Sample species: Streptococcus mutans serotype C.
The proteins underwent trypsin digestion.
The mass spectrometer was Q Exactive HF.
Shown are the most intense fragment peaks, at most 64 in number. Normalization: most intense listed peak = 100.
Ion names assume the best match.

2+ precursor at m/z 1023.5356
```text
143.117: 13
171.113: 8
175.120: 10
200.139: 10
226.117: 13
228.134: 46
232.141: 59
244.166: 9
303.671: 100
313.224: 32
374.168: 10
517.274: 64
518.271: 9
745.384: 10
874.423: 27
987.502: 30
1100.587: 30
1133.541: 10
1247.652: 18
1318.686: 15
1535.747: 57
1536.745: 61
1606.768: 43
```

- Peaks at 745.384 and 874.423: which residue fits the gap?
  Delta = 129.039; match: glutamate (E) (residue mass 129.043).

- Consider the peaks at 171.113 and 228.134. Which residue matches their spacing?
  The observed gap, 57.021, agrees with the residue mass of glycine (G), 57.021.

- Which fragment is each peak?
  y1 = 175.120; y2 = 232.141; y5 = 517.274; y7 = 745.384; y8 = 874.423; y9 = 987.502; y10 = 1100.587; y11 = 1247.652; y12 = 1318.686; y14 = 1535.747; y15 = 1606.768; b2 = 171.113; b3 = 228.134; a2 = 143.117; a3 = 200.139; y14 isotope = 1536.745

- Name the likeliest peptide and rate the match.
  LGGIVAGC[+57.0215]AFLIELDGLDGR
Assignment confidence: 99%
Other candidates: n/a

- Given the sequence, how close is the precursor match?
  The deviation from the calculated m/z of 1023.5381 is -2.4 ppm.

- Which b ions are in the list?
  b2 and b3.